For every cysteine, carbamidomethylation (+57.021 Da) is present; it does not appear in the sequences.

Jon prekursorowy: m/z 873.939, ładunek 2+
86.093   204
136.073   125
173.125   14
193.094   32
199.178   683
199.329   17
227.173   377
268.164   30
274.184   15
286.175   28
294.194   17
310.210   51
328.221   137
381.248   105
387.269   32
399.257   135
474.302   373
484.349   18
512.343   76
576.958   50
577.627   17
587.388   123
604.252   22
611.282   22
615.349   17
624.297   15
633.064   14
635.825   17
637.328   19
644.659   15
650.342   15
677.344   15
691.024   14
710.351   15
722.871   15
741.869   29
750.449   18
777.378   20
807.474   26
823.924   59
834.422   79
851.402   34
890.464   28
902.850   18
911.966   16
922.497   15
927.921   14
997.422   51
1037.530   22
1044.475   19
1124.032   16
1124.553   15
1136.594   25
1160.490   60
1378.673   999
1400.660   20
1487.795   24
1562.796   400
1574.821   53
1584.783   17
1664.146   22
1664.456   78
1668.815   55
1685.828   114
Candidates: {"DGSTLHVDN(+0.98)GYISLVR": "99%"}
Modified residues: deamidation on N9
Share of listed intensity explained: 20%
Backbone bonds with an ion: 12 of 15
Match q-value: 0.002
Observed mass: 1745.863 Da
Order not shown by the fragments: D1-G2, T4-L5, V15-R16
Peak annotations: 136.073 = immonium Y, 274.184 = y2, 387.269 = y3, 474.302 = y4, 587.388 = y5, 611.282 = b6, 637.328 = y11^2+, 710.351 = b7, 750.449 = y6, 807.474 = y7, 922.497 = y8, 997.422 = b10, 1037.530 = y9, 1136.594 = y10, 1160.490 = b11, 1487.795 = y13, 1574.821 = y14

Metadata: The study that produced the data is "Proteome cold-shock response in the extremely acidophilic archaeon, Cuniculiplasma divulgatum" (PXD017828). The sample was sourced from Cuniculiplasma divulgatum. The study asks how the acidophilic archaeon Cuniculiplasma divulgatum responds to a short cold shock. Triplicate exponential cultures grown at 37 °C were split; one half was placed at 0 °C for 3 h while the other half stayed at 37 °C, and intracellular proteomes were compared by label-free quantification. Sample details: strain: S5 (JCM 30642T); material: cells; medium: modified DSMZ medium 88. Enzyme: trypsin.